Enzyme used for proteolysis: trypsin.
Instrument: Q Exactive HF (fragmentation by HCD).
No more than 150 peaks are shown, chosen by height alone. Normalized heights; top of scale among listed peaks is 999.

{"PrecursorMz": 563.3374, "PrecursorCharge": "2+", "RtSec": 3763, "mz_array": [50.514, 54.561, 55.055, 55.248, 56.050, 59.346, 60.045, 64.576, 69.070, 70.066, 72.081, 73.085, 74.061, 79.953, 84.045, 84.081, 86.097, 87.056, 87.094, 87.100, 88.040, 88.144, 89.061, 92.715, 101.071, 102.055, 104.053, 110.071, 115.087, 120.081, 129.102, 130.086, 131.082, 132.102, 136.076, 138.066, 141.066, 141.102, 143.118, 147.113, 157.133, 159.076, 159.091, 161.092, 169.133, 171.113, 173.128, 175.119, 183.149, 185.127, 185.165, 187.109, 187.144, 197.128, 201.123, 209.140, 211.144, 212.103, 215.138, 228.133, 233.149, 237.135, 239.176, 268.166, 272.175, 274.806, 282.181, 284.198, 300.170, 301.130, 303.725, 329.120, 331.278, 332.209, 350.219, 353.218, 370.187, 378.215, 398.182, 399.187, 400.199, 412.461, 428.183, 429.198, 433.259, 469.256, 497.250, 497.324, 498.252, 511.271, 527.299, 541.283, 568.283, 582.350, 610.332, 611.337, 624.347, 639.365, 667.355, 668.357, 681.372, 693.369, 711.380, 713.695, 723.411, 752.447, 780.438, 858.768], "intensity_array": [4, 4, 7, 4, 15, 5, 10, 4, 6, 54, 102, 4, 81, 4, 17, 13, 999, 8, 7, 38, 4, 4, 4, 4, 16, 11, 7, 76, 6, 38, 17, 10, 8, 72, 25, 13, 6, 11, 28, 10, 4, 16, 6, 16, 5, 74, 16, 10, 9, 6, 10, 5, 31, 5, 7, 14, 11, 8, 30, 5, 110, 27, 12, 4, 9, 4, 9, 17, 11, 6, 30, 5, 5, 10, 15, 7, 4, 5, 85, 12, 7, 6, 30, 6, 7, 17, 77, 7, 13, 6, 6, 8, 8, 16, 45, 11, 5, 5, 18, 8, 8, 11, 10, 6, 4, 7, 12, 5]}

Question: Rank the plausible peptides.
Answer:
1. LGLPYHVITL - very high

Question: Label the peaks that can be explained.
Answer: 132.102 -> y1; 233.149 -> y2; 171.113 -> b2; 284.198 -> b3; 681.372 -> b6; 780.438 -> b7; 215.138 -> y2-H2O; 143.118 -> a2; 752.447 -> a7; 183.149 -> internal LP-CO; 209.140 -> internal HV-CO; 211.144 -> internal LP; 237.135 -> internal HV; 268.166 -> internal GLP; 301.130 -> internal YH; 350.219 -> internal HVI; 398.182 -> internal PYH; 400.199 -> internal YHV; 497.250 -> internal PYHV; 610.332 -> internal PYHVI; 711.380 -> internal PYHVIT; 70.066 -> P immonium; 72.081 -> V immonium; 74.061 -> T immonium; 86.097 -> L/I immonium; 110.071 -> H immonium; 136.076 -> Y immonium; 73.085 -> V immonium 13C; 87.100 -> L/I immonium 13C; 399.187 -> internal PYH 13C; 498.252 -> internal PYHV 13C; 611.337 -> internal PYHVI 13C

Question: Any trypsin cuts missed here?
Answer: None present.

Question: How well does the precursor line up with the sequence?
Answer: m/z calculated: 563.3370. Resulting error: +0.8 ppm.

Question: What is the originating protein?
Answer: Serine--tRNA ligase (serS, A0A3F3H1T6), residues 321 to 330.

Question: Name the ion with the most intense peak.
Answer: Identity of m/z 86.097: L/I immonium - the immonium ion of leucine or isoleucine.